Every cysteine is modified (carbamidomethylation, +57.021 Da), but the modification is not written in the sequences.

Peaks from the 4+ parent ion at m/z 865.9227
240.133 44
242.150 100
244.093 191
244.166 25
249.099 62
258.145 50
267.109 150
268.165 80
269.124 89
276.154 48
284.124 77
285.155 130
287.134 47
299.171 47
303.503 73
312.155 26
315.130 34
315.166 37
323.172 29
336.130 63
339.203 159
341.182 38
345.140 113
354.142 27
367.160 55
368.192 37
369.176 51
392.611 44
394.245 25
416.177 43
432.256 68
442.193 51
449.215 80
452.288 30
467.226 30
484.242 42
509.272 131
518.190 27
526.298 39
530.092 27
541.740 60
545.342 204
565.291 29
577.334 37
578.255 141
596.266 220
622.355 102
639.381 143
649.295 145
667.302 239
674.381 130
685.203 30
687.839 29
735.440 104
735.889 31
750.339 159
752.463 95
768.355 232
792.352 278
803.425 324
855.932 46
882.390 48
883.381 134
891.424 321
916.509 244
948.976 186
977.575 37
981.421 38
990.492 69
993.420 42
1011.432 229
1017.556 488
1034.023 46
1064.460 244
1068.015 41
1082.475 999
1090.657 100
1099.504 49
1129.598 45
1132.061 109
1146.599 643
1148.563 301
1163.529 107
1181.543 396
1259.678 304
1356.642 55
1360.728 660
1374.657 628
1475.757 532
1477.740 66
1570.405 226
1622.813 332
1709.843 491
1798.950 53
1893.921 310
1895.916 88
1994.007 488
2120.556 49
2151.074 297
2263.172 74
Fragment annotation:
- y2+, 276.154
- y3+, 432.256
- y4+, 545.342
- y5+, 674.381
- y6+, 803.425
- y7+, 916.509
- y8+, 1017.556
- y9+, 1146.599
- y10+, 1259.678
- y11+, 1360.728
- y12+, 1475.757
- y13+, 1622.813
- y14+, 1709.843
- y17+, 1994.007
- b2+, 267.109
- b3+, 354.142
- b4+, 467.226
- b5+, 596.266
- b6+, 667.302
- b7+, 768.355
- b8+, 883.381
- b8++, 442.193
- b9+, 1011.432
- b10+, 1082.475
- b10++, 541.740
- b11+, 1181.543
- y2-H2O+, 258.145
- y9-NH3++, 565.291
- y20-NH3++, 1132.061
- b2-H2O+, 249.099
- b3-H2O+, 336.130
- b4-H2O+, 449.215
- b5-H2O+, 578.255
- b6-H2O+, 649.295
- b7-H2O+, 750.339
- b9-H2O+, 993.420
- b10-H2O+, 1064.460
- b11-H2O+, 1163.529
- internal DQ, 244.093
- internal QSA-H2O, 269.124
- internal VGQ, 285.155
- internal QSA, 287.134
- internal QAV, 299.171
- internal DQA, 315.130
- internal VQS, 315.166
- internal TDQ, 345.140
- internal ATDQ, 416.177
Sequence: EHSLEATDQAVQSAVGQSFDTLETLEELREK
Probability correct: 99%
Other contenders: none found
Modifications: none
Theoretical neutral mass: 3459.6642 Da
Intensity explained: 65%
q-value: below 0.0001
Neutral mass: 3459.662 Da
Order taken from the database: E1-H2, Q12-A14, V15-Q17, E30-K31
Probable second peptide in the scan: LQIGNILPIGAMPEGTVVCNLEEK, 3+, precursor 865.79. Ions: b2+ 242.150, b5+ 526.298, b6+ 639.381, b7+ 752.463, y6+ 792.352, y7+ 891.424, y8+ 990.492, b11+ 1090.657, y10+ 1148.563, y12+ 1374.657

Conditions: Sampled organism(s): Schistosoma mansoni. Sample conditions: material: esophageal fragment; time: adult, 45 days after mouse infection. The digesting enzyme was trypsin.